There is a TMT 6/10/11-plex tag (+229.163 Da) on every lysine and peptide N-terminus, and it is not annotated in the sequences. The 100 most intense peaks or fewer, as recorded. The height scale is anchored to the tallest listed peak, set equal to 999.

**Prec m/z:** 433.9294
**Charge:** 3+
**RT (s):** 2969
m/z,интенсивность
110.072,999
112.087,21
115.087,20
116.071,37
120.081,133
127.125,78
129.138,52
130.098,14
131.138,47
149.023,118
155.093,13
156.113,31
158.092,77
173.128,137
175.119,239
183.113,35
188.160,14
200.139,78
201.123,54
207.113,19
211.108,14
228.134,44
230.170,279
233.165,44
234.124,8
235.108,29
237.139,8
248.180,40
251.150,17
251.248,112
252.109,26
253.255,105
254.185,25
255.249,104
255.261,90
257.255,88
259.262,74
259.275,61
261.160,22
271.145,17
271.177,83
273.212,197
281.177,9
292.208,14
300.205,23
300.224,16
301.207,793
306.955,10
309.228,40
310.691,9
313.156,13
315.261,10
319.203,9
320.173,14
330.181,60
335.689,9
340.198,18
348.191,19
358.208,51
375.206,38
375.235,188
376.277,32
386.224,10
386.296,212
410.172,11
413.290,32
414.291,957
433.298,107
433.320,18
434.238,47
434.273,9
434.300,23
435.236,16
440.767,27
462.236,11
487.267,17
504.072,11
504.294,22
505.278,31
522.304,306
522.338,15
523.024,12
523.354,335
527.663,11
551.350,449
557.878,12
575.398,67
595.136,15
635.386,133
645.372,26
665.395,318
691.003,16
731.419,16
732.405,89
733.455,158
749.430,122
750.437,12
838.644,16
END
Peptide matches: {"ALHNLFSIR": 0.99}
Chemical formula: C57[13C]4H99N16[15N]O14 | Calculated monoisotopic mass: 1298.7662 Da | Share of listed intensity explained: 78% | Observed mass: 1298.766 Da | Order not shown by the fragments: S7-I8
Fragment annotation: 110.072 (imm(H)) | 112.087 (imm(R-NH3)) | 120.081 (imm(F)) | 127.125 (reporter ion) | 129.138 (reporter ion) | 131.138 (reporter ion) | 158.092 (y1-NH3+) | 173.128 (int SI-CO) | 175.119 (y1+) | 183.113 (int SI-H2O) | 200.139 (int NL-CO) | 201.123 (int SI) | 207.113 (int FS-CO) | 228.134 (int NL) | 230.170 (cleaved tag) | 233.165 (int LF-CO) | 235.108 (int FS) | 251.150 (int LH) | 252.109 (int HN) | 261.160 (int LF) | 271.177 (y2-NH3+) | 273.212 (a1+) | 301.207 (b1+) | 330.181 (int LFS-H2O) | 348.191 (int LFS) | 358.208 (y3-NH3+) | 375.235 (y3+) | 386.296 (a2+) | 414.291 (b2+) | 462.236 (int NLFS) | 504.294 (y4-H2O+) | 505.278 (y4-NH3+) | 522.304 (y4+) | 523.354 (a3+) | 551.350 (b3+) | 635.386 (y5+) | 665.395 (b4+) | 731.419 (y6-H2O+) | 732.405 (y6-NH3+) | 749.430 (y6+) | 750.437 (y6+ iso1)

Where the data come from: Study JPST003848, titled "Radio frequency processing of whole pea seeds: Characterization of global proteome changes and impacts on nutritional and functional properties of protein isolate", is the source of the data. Sample organism: Lathyrus oleraceus subsp. oleraceus. Conditions of this sample: material: seed protein isolate. Peptides were generated by digestion with trypsin. Acquired on Q Exactive.